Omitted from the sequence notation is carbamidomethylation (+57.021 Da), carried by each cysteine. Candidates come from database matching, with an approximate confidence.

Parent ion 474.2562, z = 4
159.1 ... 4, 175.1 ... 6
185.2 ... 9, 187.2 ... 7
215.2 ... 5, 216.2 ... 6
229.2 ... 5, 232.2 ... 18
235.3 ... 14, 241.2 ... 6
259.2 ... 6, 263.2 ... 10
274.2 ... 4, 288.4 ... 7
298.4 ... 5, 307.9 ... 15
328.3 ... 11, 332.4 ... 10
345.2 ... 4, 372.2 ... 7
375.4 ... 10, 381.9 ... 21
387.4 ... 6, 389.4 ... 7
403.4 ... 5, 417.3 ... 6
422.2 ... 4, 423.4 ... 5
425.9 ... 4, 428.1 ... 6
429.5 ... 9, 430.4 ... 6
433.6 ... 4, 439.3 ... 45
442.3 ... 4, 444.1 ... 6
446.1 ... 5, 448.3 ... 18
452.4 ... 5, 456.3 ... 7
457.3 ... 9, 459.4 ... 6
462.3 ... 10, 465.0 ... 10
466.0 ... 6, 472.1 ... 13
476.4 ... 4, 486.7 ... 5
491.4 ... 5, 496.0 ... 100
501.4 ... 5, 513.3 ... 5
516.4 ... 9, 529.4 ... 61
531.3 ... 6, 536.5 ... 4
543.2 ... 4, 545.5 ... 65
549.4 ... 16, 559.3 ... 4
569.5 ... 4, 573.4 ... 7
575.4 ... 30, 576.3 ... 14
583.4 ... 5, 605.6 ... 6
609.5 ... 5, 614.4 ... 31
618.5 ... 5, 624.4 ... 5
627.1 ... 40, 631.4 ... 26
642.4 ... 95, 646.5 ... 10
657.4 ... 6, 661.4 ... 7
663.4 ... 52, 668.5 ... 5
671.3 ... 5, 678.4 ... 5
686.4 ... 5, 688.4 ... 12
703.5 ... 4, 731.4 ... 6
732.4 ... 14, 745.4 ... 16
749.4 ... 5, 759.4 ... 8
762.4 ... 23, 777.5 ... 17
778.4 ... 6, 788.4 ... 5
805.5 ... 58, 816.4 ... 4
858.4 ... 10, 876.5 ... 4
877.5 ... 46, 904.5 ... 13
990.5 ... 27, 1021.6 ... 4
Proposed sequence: VRTDGLYVLDVSKTDGR 99%
Molecular formula: C81H136N24O28; Theoretical neutral mass: 1892.9956 Da; Share of listed intensity explained: 59%; Bond coverage: 11 of 16; Neutral mass: 1892.996 Da; Order taken from the database: V1-G5, T14-D15
Peak assignments: 175.1 (y1) | 215.2 (y2-NH3) | 232.2 (y2) | 332.4 (y6^2+) | 381.9 (y7^2+) | 439.3 (y8^2+) | 448.3 (y4) | 496.0 (y9^2+) | 529.4 (b5) | 545.5 (y10^2+) | 559.3 (y5-NH3) | 576.3 (y5) | 614.4 (a6) | 627.1 (y11^2+) | 642.4 (b6) | 663.4 (y6) | 745.4 (y7-NH3) | 762.4 (y7) | 777.5 (a7) | 788.4 (b7-NH3) | 805.5 (b7) | 877.5 (y8) | 904.5 (b8) | 990.5 (y9)

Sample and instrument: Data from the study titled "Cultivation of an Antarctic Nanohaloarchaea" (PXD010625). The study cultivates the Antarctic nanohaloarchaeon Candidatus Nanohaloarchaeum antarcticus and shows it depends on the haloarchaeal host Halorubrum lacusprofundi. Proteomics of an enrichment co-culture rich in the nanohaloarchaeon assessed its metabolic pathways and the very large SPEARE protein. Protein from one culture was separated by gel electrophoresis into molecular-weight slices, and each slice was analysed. Recorded for this sample: run type: fraction series; organism: Candidatus Nanohaloarchaeum antarcticus with Halorubrum lacusprofundi (enrichment co-culture); material: cells (whole cell protein extract); extract: SDS-PAGE gel slice, in-gel trypsin digest; fraction: gel slice below 52 kDa. Proteolysis: trypsin. For these measurements the instrument was Orbitrap Fusion Lumos. Low-resolution MS/MS; allow 0.5 m/z on fragment masses.